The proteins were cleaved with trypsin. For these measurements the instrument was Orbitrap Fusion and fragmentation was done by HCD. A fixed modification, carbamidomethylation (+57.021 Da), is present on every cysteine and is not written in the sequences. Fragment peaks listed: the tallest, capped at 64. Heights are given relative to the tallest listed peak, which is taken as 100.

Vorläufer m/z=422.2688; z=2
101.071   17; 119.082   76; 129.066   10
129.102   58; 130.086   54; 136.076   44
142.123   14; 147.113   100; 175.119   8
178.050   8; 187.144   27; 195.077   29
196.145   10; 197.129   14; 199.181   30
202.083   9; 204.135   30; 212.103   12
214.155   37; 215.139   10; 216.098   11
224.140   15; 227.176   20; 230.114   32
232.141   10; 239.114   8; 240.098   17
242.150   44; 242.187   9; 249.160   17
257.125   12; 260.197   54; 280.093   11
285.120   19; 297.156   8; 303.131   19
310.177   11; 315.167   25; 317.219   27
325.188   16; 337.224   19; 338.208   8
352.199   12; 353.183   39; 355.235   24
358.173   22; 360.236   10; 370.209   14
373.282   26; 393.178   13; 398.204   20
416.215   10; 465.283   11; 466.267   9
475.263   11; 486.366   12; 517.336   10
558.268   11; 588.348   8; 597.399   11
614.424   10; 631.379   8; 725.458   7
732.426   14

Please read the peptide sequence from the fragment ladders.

The precursor's neutral mass is 842.523 Da, given m/z 422.2688 and charge 2+.

Beginning at water plus a proton (19.018), read the y ions from the C-terminus:
y1 147.113: +128.095 = K
y2 260.197: +113.084 = L/I
y3 373.282: +113.085 = L/I
y4 486.366: +113.084 = L/I
y5 614.424: +128.058 = Q
Gap from the last y ion to MH+: 229.11 = a gap that could be Q + T

b ladder, starting at 1.007 for a proton, read from the N-terminus:
b2 230.114: +229.107 = a gap that could be Q + T
b3 358.173: +128.059 = Q

Together the steps give [gap 229.107]QLLLK, with each open stretch written as its mass. L stands for leucine or isoleucine, which have the same mass.

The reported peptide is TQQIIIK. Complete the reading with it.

- TQ: calculated 229.106, observed 229.107
Total: 842.523 Da calculated, 842.523 Da from the precursor.

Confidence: 99%
Assignments: 101.07 (imm. Q), 129.10 (y1-H2O), 130.09 (y1-NH3), 147.11 (y1), 212.10 (b2-H2O), 230.11 (b2), 242.19 (y2-H2O), 260.20 (y2), 355.24 (internal-QII), 358.17 (b3), 370.21 (internal-QQI), 373.28 (y3), 486.37 (y4), 597.40 (y5-NH3), 614.42 (y5), 725.46 (y6-NH3)
Likely interfering peptide: ITNSLIGK (2+, m/z 423.26): 204.14 (y2), 215.14 (b2), 317.22 (y3), 416.22 (b4), 517.34 (y5), 631.38 (y6), 732.43 (y7)